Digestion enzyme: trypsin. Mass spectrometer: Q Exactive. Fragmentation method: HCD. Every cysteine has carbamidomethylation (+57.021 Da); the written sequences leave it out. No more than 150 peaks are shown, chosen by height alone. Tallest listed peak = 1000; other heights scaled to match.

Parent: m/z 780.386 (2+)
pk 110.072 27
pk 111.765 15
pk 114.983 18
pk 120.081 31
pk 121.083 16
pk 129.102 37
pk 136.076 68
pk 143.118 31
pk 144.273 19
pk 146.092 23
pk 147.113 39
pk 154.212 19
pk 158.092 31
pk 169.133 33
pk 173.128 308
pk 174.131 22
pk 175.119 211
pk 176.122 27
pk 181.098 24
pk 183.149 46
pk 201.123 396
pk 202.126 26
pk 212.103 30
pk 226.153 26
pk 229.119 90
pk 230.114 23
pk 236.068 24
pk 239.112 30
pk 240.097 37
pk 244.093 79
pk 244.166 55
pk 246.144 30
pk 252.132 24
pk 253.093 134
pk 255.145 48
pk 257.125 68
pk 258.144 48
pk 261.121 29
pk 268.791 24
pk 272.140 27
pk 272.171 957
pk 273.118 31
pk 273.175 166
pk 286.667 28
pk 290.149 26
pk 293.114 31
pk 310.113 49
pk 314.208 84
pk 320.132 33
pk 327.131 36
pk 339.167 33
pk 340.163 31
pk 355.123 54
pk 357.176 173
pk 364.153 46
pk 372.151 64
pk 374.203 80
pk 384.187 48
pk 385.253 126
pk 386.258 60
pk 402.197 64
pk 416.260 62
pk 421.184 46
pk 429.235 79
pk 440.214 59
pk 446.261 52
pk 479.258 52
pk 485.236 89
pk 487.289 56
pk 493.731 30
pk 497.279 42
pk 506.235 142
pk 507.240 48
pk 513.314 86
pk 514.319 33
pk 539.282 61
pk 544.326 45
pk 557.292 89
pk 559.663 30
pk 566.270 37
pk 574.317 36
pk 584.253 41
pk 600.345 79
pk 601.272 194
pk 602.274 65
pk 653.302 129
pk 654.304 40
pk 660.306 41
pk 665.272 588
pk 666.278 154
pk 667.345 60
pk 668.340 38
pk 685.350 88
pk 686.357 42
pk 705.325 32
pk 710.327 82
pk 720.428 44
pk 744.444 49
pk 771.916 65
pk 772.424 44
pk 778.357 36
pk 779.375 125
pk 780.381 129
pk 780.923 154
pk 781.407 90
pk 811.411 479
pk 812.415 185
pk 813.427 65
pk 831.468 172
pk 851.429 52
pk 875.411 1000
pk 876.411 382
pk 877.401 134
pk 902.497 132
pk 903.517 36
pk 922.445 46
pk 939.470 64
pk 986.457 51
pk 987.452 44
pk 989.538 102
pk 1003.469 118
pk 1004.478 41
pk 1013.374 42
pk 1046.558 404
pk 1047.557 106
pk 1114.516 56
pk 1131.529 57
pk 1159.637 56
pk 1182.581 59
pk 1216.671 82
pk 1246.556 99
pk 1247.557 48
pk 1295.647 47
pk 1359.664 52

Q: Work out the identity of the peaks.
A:
158.092  y1-NH3
173.128  a2
174.131  a2 M+1
175.119  y1
176.122  y1 M+1
201.123  b2
202.126  b2 M+1
273.118  y2-NH3
290.149  y2
314.208  b3
357.176  int. LDQ
372.151  int. DQQ
421.184  y3
429.235  b4
485.236  int. LDQQ
539.282  b5-H2O
557.292  b5
566.270  y9^2+
601.272  y5-CH4SO
602.274  y5-CH4SO M+1
665.272  y5
666.278  y5 M+1
667.345  b6-H2O
685.350  b6
686.357  b6 M+1
778.357  y6
780.381  prec^2+
811.411  y7-CH4SO
812.415  y7-CH4SO M+1
875.411  y7
876.411  y7 M+1
939.470  y8-CH4SO
1003.469  y8
1004.478  y8 M+1
1131.529  y9
1246.556  y10
1247.557  y10 M+1
1295.647  y11-CH4SO

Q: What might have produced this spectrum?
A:
- TVLDQQPIPM[+15.9949]MDR, 90%
- TVLDQQPIPMM[+15.9949]DR, 10%
The doubt is over which residue is modified.
Looks chimeric with: LGSSGLGSASSIQAAVR (2+, m/z 780.92): b3 258.144, b5 402.197, y4 416.260, y8 831.468, y10 989.538, y11 1046.558, y12 1159.637, y13 1216.671